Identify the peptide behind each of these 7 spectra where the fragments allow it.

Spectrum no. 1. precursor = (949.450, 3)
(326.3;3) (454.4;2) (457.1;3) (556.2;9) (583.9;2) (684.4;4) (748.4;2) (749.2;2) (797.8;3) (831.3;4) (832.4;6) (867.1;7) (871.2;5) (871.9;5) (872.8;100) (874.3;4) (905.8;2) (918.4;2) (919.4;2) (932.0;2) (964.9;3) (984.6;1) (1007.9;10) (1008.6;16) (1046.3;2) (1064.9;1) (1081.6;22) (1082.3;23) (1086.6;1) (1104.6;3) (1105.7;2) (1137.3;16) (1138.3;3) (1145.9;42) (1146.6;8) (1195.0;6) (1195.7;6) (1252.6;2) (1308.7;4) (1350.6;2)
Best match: DDPEVQFSWFVDDVEVHTAQTKPR via the M+1 peak
Assignment confidence: likely, 70%
Other possibilities: DDPEVQ[+0.9840]FSWFVDDVEVHTAQTKPR [long shot, 10%]; something else [long shot, 20%]
Observed mass: 2845.328 Da (M+1 peak)
Annotated peaks (first sequence): 457.1 b4, 556.2 b5, 583.9 y10²⁺, 684.4 b6, 797.8 y14²⁺, 831.3 b7, 871.9 y15²⁺, 872.8 y22³⁺, 918.4 b8, 1007.9 y17²⁺, 1081.6 y18²⁺, 1104.6 b9, 1105.7 b9 13C, 1145.9 y19²⁺, 1195.0 y20²⁺, 1350.6 b11

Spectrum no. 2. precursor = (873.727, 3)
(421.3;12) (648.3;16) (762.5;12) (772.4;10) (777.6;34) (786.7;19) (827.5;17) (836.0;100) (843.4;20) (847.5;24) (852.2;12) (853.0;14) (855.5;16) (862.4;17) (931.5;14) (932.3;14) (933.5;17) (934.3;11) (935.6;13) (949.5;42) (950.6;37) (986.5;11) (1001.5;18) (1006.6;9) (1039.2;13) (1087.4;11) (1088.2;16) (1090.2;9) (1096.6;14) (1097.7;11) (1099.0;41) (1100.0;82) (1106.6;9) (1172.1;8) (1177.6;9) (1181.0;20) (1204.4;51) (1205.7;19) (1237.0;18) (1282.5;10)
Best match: [+57.0215]-AEREDAGFYWC[+57.0215]EVATEDSSVLK
Assignment confidence: long shot, 30%
Other possibilities: AE[+57.0215]REDAGFYWC[+57.0215]EVATEDSSVLK [long shot, 15%]; AERE[+57.0215]DAGFYWC[+57.0215]EVATEDSSVLK [long shot, 15%]; AERED[+57.0215]AGFYWC[+57.0215]EVATEDSSVLK [long shot, 10%]; something else [long shot, 30%]
Observed mass: 2618.159 Da
Annotated peaks (first sequence): 648.3 y6, 762.5 y13²⁺, 777.6 y7, 786.7 b12²⁺, 836.0 b13²⁺, 862.4 b14-H2O²⁺, 933.5 b8, 934.3 b8 13C, 949.5 y9, 986.5 b16²⁺, 1039.2 y18²⁺, 1087.4 b18²⁺, 1096.6 b9, 1097.7 b9 13C, 1177.6 y11, 1181.0 b20²⁺, 1282.5 b10

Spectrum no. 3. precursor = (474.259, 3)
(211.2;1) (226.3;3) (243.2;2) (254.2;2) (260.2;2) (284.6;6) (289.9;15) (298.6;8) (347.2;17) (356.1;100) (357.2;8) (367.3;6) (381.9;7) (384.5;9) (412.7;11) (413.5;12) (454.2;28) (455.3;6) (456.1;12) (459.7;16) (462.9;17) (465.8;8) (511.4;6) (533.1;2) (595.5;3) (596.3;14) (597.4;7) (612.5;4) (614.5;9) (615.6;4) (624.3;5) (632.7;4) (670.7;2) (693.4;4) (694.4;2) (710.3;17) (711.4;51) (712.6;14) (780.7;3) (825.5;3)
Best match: [+57.0215]-VPITQNPC[+57.0215]PPLK
Assignment confidence: very likely, 90%
Other possibilities: none
Chemical formula: C63H105N17O18S; Matched intensity: 60%; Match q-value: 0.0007; Observed mass: 1419.755 Da
Annotated peaks: 226.3 a2, 243.2 y2-NH3, 254.2 b2, 260.2 y2, 356.1 y6²⁺ or b6²⁺, 367.3 b3, 413.5 y7²⁺, 454.2 y4, 455.3 y4 13C, 596.3 b5, 614.5 y5, 615.6 y5 13C, 710.3 b6, 711.4 y6, 712.6 y6 13C, 825.5 y7

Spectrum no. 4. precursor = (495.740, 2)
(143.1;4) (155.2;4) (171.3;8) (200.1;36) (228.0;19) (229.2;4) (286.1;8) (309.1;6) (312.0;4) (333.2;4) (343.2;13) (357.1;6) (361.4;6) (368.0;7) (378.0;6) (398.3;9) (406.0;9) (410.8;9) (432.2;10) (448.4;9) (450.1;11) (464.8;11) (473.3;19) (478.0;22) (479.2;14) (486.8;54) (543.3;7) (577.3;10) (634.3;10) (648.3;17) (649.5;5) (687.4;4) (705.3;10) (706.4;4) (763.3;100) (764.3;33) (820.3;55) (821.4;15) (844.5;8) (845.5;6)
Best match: [+57.0215]-AVDAETAEK
Assignment confidence: long shot, 25%
Other possibilities: AVDAE[+57.0215]TAEK [long shot, 25%]; AVD[+57.0215]AETAEK [long shot, 20%]; something else [long shot, 30%]
Observed mass: 989.465 Da
Annotated peaks (first sequence): 200.1 a2, 228.0 b2, 343.2 b3, 448.4 y4, 486.8 parent-H2O²⁺, 543.3 b5, 577.3 y5, 648.3 y6, 649.5 y6 13C, 687.4 a7, 763.3 y7, 764.3 y7 13C

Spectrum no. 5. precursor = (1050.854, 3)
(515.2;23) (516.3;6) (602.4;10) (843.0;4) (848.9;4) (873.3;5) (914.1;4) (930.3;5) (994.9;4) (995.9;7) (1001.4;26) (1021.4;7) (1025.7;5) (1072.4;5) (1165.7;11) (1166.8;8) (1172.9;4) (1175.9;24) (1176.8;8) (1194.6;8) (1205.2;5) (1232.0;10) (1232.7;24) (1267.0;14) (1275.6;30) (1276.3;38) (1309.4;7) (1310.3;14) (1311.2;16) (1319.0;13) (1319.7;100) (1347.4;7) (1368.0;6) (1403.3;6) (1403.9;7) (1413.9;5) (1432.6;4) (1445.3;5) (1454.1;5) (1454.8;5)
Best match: [+57.0215]-C[+57.0215]QIGSSMPSDPVQLQIHNDWLLLQASR
Assignment confidence: long shot, 25%
Other possibilities: C[+57.0215]QIGSSMPSDPVQLQIH[+57.0215]NDWLLLQASR [long shot, 5%]; something else [likely, 70%]
Observed mass: 3149.540 Da
Annotated peaks (first sequence): 1025.7 b18²⁺, 1165.7 y20²⁺, 1175.9 b20²⁺, 1232.7 b21²⁺, 1403.3 y25²⁺, 1445.3 b25²⁺

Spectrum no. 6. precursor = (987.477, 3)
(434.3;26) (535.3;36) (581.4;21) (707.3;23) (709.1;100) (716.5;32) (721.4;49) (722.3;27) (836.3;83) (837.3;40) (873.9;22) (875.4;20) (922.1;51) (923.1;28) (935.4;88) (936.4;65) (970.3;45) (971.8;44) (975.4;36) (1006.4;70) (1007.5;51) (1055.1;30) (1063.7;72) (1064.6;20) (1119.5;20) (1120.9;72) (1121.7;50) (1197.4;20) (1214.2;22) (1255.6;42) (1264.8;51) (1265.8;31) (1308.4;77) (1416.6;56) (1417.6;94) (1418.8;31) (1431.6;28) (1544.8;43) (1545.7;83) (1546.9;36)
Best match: KEFSLTC[+57.0215]M[+15.9949]ITGFLPAEIAVDWTSN[+0.9840]GR
Assignment confidence: very likely, 85%
Other possibilities: something else [long shot, 15%]
Chemical formula: C131H202N32O42S2; Matched intensity: 48%; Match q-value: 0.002; Observed mass: 2959.409 Da
Annotated peaks: 535.3 y5, 707.3 b12-H2O²⁺, 709.1 y13²⁺, 716.5 b12²⁺, 721.4 y6, 722.3 y6 13C, 836.3 y7, 837.3 y7 13C, 935.4 y8, 936.4 y8 13C, 1006.4 y9, 1007.5 y9 13C, 1119.5 y10, 1120.9 b20²⁺, 1416.6 y13 or y25²⁺, 1431.6 b12, 1544.8 b13

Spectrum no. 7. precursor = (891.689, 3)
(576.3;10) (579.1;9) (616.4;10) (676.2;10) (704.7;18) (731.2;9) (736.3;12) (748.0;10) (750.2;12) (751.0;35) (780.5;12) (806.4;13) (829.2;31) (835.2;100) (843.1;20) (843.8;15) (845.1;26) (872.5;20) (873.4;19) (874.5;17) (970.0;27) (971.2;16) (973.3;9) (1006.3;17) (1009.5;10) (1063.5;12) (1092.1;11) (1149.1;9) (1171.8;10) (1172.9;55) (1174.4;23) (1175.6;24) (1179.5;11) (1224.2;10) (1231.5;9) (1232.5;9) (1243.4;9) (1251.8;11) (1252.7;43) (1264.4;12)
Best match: none found
Observed mass: 2672.045 Da

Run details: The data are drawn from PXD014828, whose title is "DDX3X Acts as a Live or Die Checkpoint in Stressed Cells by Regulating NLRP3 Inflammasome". organism=Mus musculus. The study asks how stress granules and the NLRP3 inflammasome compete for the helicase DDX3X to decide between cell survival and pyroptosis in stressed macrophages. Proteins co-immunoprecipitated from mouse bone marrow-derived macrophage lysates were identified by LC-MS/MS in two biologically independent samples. The digesting enzyme was trypsin. Acquisition was done on Q Exactive. Fragments were measured at unit resolution, so match them within 0.5 m/z.